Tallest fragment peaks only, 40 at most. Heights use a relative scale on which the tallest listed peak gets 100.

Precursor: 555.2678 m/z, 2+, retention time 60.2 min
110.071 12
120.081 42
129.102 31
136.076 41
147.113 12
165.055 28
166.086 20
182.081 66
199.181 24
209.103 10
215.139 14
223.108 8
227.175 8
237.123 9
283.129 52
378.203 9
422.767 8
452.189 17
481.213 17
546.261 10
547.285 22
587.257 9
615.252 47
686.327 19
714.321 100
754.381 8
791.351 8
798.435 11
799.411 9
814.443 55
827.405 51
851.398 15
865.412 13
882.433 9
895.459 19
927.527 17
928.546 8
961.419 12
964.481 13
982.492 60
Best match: HAQDYVLTY
Probability correct: 99%
Modified residues: none; Formula: C51H72N12O16; Precursor error: +1.9 ppm; Share of listed intensity explained: 50%; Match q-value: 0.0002; Species: Homo sapiens
Fragment assignments: 110.071 imm. H, 136.076 imm. Y, 182.081 y1, 209.103 b2, 215.139 internal-LT, 283.129 y2, 378.203 y3-H2O, 452.189 b4, 546.261 precursor-H2O(2+), 587.257 a5, 615.252 b5, 686.327 a6, 714.321 b6, 799.411 a7, 827.405 b7

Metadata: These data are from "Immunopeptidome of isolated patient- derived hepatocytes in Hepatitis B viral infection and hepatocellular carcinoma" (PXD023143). The origin of the sample is Homo sapiens. Sample conditions: extract: HLA-I bound peptides (immunoprecipitation). No protease digestion was performed before the peptides were measured. These are HCD spectra acquired on Orbitrap Fusion Lumos.